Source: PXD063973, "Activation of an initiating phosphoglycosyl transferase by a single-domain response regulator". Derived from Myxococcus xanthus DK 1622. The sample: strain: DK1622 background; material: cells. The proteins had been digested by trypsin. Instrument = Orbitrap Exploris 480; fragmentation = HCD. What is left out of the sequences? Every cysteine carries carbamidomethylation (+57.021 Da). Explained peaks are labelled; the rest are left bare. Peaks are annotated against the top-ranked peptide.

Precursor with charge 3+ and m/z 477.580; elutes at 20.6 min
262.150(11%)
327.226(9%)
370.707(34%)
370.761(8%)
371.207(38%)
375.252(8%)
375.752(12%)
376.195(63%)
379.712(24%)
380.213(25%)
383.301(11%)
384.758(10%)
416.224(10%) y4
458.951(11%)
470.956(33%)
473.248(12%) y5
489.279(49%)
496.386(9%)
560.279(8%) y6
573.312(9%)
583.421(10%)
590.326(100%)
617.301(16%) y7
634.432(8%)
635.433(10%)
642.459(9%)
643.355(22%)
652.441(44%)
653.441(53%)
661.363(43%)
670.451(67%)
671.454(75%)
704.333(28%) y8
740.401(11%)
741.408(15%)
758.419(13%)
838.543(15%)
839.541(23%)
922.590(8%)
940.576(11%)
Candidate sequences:
1. GLDLTQVSGSGPSGR - probable
Modified residues: none
Monoisotopic mass: 1429.7161 Da
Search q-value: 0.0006
Protein match: Acetyltransferase component of pyruvate dehydrogenase complex (pdhC, Q1D8Y6)
Position in protein: 255-269
Protein's organism: Myxococcus xanthus